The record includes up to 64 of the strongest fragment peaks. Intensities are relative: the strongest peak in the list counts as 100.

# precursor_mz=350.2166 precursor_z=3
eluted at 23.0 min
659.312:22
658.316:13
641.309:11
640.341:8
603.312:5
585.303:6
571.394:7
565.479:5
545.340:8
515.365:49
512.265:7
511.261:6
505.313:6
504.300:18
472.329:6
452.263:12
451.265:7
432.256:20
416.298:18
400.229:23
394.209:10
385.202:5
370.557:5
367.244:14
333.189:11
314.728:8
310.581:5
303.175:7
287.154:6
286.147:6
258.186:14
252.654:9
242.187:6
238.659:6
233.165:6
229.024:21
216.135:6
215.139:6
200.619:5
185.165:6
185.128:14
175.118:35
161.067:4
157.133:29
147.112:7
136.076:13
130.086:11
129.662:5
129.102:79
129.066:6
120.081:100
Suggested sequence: RPLHLVSAR 0.98
Mods: none | Intensity explained: 16% | Bonds covered: 5 of 8 | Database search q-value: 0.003 | From protein: Isoform 2 of F-box only protein 44 (FBXO44, Q9H4M3-2) | Taxon: Homo sapiens | Order taken from the database: R1-L3, S7-A8
What each peak is: 175.118 = y1; 252.654 = b4^2+; 333.189 = y3; 367.244 = b3; 432.256 = y4; 504.300 = b4; 545.340 = y5

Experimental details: The sample analysed here came from Homo sapiens. Experimental condition: material: frontal cortex; clinical group: Alzheimer's disease. Digestion: trypsin. MS/MS on Orbitrap Eclipse, fragmentation by HCD.